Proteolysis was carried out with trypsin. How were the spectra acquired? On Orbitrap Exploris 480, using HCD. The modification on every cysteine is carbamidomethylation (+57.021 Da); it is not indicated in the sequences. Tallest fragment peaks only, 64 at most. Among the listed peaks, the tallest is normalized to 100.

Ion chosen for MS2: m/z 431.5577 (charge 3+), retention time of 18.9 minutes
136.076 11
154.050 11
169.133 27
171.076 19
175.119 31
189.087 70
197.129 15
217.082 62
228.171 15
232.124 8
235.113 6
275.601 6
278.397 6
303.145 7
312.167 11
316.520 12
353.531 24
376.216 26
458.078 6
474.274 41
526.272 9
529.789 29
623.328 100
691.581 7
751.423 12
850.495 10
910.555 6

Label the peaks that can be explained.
[(169.133, "PV-CO internal"), (175.119, "y1+"), (189.087, "a2+"), (197.129, "PV internal"), (217.082, "b2+"), (228.171, "VK internal"), (312.167, "y5++"), (316.520, "y8+++"), (376.216, "y6++"), (474.274, "y8++"), (526.272, "y4+"), (529.789, "y9-H2O++"), (623.328, "y5+"), (751.423, "y6+"), (850.495, "y7+")]

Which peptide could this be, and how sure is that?
SEEPVKPHVDR (0.99)